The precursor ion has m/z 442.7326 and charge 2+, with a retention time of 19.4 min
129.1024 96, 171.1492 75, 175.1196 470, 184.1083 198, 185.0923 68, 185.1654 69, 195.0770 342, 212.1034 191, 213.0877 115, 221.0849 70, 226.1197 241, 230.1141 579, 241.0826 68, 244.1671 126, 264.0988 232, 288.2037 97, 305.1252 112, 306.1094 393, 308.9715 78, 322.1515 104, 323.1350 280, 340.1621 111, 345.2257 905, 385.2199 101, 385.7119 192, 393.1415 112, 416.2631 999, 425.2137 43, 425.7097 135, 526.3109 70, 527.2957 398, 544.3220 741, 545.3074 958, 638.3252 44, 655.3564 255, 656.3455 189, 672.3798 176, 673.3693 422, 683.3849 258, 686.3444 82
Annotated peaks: 175.1196 y1 | 288.2037 y2 | 345.2257 y3 | 416.2631 y4 | 545.3074 y5 | 673.3693 y6 | 385.7119 y7++ | 212.1034 b2 | 340.1621 b3 | 656.3455 y6-NH3 | 195.0770 b2-NH3 | 322.1515 b3-H2O | 323.1350 b3-NH3 | 184.1083 a2 | 226.1197 PQ internal
Top hit: NPQQ(+0.98)AGIR (55%); NPQ(+0.98)QAGIR (35%)
Protein's organism: Homo sapiens

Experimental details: Sample organism: Homo sapiens. Enzyme: trypsin. How were the ions fragmented? By HCD.